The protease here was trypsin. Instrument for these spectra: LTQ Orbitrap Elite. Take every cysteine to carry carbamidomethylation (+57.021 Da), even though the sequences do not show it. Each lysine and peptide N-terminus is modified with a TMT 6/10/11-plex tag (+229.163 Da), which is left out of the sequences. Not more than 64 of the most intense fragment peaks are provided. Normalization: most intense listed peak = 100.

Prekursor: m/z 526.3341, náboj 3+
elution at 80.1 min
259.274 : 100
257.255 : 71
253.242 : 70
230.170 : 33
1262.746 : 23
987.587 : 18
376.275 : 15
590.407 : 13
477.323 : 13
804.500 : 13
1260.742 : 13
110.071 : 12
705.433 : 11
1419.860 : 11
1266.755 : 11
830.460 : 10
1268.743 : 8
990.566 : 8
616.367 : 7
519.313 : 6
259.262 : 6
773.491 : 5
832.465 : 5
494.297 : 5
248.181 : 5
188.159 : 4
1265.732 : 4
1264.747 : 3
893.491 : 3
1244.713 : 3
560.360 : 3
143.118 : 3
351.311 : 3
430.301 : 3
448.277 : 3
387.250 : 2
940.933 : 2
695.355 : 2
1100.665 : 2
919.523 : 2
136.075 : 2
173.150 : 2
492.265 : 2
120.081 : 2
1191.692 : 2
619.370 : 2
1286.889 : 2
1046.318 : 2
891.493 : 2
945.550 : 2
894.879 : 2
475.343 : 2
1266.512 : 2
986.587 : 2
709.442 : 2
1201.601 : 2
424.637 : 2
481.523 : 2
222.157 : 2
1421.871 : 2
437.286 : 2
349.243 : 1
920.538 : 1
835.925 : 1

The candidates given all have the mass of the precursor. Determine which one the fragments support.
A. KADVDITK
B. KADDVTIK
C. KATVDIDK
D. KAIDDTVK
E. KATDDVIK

Option A: KADVDITK.

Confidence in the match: 99%
Peak identities: 230.170 (whole tag) | 376.275 (y1) | 387.250 (b3^2+) | 477.323 (y2) | 494.297 (b5^2+) | 590.407 (y3) | 705.433 (y4) | 773.491 (b3) | 804.500 (y5) | 919.523 (y6) | 987.587 (b5) | 990.566 (y7) | 1100.665 (b6)